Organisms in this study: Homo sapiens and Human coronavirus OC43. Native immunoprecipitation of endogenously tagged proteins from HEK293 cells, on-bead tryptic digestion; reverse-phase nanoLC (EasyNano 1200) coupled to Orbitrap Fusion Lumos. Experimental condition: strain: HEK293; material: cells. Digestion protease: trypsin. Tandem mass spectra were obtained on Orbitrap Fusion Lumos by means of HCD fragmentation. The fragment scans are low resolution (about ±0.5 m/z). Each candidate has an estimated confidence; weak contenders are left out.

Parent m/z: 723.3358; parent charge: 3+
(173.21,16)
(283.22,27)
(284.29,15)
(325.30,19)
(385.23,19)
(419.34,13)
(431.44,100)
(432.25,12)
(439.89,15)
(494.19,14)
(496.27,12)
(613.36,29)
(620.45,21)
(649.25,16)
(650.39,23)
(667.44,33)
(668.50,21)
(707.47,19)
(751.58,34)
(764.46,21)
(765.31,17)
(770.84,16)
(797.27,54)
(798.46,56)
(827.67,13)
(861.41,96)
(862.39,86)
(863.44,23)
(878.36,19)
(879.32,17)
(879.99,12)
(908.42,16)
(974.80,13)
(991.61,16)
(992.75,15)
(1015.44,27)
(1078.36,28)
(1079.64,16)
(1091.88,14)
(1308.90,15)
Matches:
- PWTPGQPGGLVGC[Carbamidomethyl]PGSGGSPM[Oxidation]R 99%
PTMs: carbamidomethylation on C13 and oxidation on M21
Elemental formula: C92H142N28O29S2
Monoisotopic mass: 2166.9939 Da
Precursor error: -3.8 ppm
Intensity explained: 45%
Bond coverage: 9 of 21
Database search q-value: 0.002
From protein: Insulin receptor substrate 2 (IRS2, Q9Y4H2)
Protein's organism: Homo sapiens
Neutral mass: 2166.986 Da
Explained peaks: [(431.44, "y9 2+"), (861.41, "y9"), (751.58, "y16 2+"), (667.44, "b6"), (1078.36, "y11"), (650.39, "b6-NH3"), (620.45, "y6"), (764.46, "y8 or b7"), (707.47, "y7"), (878.36, "b9"), (385.23, "b3"), (991.61, "b10"), (649.25, "b6-H2O"), (439.89, "b9 2+"), (419.34, "y3")]